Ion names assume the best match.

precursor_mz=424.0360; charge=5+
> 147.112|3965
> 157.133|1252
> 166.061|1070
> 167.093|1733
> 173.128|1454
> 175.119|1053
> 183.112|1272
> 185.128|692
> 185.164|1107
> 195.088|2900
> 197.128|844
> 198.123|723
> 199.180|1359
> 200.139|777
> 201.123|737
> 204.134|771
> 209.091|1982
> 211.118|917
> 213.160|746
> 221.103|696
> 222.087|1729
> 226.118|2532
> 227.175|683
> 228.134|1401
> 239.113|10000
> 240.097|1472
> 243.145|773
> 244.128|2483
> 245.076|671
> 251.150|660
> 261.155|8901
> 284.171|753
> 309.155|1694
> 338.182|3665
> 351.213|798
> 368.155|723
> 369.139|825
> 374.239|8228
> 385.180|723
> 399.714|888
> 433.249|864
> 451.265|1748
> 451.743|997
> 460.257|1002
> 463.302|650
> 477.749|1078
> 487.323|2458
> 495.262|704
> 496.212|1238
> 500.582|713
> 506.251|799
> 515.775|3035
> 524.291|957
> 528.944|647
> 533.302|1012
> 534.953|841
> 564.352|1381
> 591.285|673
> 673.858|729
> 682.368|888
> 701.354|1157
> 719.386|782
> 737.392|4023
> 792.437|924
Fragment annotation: 147.11 y(1), 185.16 internal-VI-CO, 199.18 internal-IL-CO, 200.14 internal-NL-CO, 211.12 a(2), 213.16 internal-VI, 221.10 b(2)-H2O, 227.18 internal-IL, 228.13 internal-NL, 239.11 b(2), 243.15 y(2)-H2O, 244.13 y(2)-NH3, 245.08 internal-DE, 251.15 internal-LH, 261.16 y(2), 338.18 b(3), 374.24 y(3), 451.27 b(4), 451.74 b(8) 2+, 463.30 internal-HVIL, 487.32 y(4), 506.25 b(13) 3+, 515.78 b(9) 2+, 564.35 b(5)
Top hit: THVILHSNQKDENLLINK (confidence 99%)
Elemental formula: C92H154N28O29
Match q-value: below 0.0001
Protein: Calreticulin (PHATRDRAFT_41172, B7GDH4)
Position in protein: 149-166
Measured neutral mass: 2115.144 Da

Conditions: The material is from Phaeodactylum tricornutum. Recorded for this sample: material: cells. For digestion, trypsin was used. For these measurements the instrument was Q Exactive Plus.